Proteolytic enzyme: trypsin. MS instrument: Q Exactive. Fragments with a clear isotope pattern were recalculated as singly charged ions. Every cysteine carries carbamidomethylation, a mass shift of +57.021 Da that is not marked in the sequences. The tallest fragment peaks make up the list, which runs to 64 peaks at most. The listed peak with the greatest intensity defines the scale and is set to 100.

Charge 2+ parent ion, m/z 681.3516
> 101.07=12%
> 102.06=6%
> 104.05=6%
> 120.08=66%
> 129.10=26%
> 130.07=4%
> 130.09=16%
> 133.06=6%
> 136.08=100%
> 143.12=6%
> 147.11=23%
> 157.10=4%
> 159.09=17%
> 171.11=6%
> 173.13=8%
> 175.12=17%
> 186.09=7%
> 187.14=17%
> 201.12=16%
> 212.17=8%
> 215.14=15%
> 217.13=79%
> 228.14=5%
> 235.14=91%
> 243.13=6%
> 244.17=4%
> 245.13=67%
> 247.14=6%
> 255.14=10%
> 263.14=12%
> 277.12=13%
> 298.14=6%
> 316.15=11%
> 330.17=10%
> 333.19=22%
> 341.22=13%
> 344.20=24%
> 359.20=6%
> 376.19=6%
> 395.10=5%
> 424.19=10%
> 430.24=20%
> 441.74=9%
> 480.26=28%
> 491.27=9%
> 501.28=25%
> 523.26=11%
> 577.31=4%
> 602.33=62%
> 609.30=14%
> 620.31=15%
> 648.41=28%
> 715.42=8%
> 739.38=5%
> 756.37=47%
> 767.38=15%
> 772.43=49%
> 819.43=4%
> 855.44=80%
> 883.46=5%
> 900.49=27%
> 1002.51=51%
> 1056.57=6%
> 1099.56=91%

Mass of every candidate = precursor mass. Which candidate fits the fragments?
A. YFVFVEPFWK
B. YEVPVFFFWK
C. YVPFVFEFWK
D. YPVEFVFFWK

YVPFVFEFWK, candidate C. b and y ion matches: 4 for A, 3 for B, 9 for C and 4 for D.

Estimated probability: 0.99
Ions assigned:
- y1, 147.11
- y2, 333.19
- y3, 480.26
- y4, 609.30
- y5, 756.37
- y6, 855.44
- y7, 1002.51
- y8, 1099.56
- b2, 263.14
- y1-H2O, 129.10
- y1-NH3, 130.09
- b2-H2O, 245.13
- a2, 235.14
- internal-FV, 247.14
- internal-FE, 277.12
- internal-VPF, 344.20
- internal-VFE, 376.19
- internal-FEF, 424.19
- internal-PFVF, 491.27
- internal-FVFE, 523.26
- internal-PFVFE, 620.31
- internal-PFVFEF, 767.38
- immonium E, 102.06
- immonium F, 120.08
- immonium Y, 136.08
- immonium W, 159.09